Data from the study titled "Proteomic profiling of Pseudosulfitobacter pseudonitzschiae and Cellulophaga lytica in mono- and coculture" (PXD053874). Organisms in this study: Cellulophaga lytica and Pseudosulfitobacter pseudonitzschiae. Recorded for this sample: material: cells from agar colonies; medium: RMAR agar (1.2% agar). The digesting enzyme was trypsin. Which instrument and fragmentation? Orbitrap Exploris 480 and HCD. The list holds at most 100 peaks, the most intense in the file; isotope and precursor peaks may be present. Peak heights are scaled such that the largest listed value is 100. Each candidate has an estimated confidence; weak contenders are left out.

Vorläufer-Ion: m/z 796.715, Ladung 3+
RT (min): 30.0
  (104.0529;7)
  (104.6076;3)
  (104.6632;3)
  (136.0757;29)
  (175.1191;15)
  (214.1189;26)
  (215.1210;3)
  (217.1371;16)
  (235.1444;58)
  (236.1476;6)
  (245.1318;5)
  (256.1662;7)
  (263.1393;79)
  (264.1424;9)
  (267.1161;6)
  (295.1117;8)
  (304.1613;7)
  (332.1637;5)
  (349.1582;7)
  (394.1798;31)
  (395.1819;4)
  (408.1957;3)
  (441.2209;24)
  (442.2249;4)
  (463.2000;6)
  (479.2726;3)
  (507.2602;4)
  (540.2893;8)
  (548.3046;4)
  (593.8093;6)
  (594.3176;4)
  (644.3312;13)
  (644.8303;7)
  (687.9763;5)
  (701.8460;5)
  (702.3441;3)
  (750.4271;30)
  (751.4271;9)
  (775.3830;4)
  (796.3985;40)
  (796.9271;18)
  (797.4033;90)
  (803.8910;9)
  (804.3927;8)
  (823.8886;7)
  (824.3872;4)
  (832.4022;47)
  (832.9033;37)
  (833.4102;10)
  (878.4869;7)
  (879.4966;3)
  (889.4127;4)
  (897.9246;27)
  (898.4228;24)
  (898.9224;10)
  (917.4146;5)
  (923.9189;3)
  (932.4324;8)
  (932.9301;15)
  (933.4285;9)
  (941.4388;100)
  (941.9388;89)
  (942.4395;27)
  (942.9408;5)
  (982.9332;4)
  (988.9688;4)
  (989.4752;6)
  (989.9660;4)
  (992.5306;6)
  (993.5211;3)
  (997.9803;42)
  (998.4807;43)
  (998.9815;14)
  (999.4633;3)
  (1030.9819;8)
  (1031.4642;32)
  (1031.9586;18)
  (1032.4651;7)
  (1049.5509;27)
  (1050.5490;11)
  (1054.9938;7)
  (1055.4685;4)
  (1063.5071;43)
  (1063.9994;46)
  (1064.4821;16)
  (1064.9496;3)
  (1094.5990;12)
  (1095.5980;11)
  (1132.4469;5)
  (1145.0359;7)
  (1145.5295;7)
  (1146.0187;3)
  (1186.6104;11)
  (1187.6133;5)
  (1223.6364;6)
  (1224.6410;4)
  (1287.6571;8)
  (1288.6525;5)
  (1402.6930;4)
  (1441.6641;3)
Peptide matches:
1) VYMISMGGFDTHGNQPLVHER | very strong, 99%
Modified residues: none
Elemental formula: C104H158N30O31S2
Calculated monoisotopic mass: 2387.1151 Da
Bond coverage: 19 of 20
Protein match: Secretion system C-terminal sorting domain-containing protein (Celly_1734, F0RBD6)
Location: 305-325
Precursor neutral mass: 2387.123 Da
Order taken from the database: P16-L17
What each peak is: 104.0529 = imm(M), 136.0757 = imm(Y), 175.1191 = y1, 235.1444 = a2, 236.1476 = a2 iso1, 245.1318 = b2-H2O, 263.1393 = b2, 264.1424 = b2 iso1, 267.1161 = int(YM-CO), 295.1117 = int(YM), 304.1613 = y2, 332.1637 = int(MIS), 394.1798 = b3, 395.1819 = b3 iso1, 408.1957 = int(YMI), 441.2209 = y3, 442.2249 = y3 iso1, 479.2726 = a4, 507.2602 = b4, 540.2893 = y4, 593.8093 = y10++, 644.3312 = y11++, 644.8303 = y11++ iso1, 701.8460 = y12++, 702.3441 = y12++ iso1, 750.4271 = y6, 751.4271 = y6 iso1, 775.3830 = y13++, 803.8910 = y14++, 804.3927 = y14++ iso1, 823.8886 = y15-NH3++, 824.3872 = y15-NH3++ iso1, 832.4022 = y15++, 832.9033 = y15++ iso1, 833.4102 = y15++ iso2, 878.4869 = y7, 879.4966 = y7 iso1, 889.4127 = y16-NH3++, 897.9246 = y16++, 898.4228 = y16++ iso1, 898.9224 = y16++ iso2, 932.4324 = y17-H2O++, 932.9301 = y17-NH3++, 933.4285 = y17-NH3++ iso1, 941.4388 = y17++, 941.9388 = y17++ iso1, 942.4395 = y17++ iso2, 942.9408 = y17++ iso3, 988.9688 = y18-H2O++, 989.4752 = y18-NH3++, 992.5306 = y8, 997.9803 = y18++, 998.4807 = y18++ iso1, 998.9815 = y18++ iso2, 1049.5509 = y9, 1050.5490 = y9 iso1, 1054.9938 = y19-NH3++, 1063.5071 = y19++, 1063.9994 = y19++ iso1, 1145.0359 = y20++, 1145.5295 = y20++ iso1, 1186.6104 = y10, 1187.6133 = y10 iso1, 1287.6571 = y11, 1288.6525 = y11 iso1, 1402.6930 = y12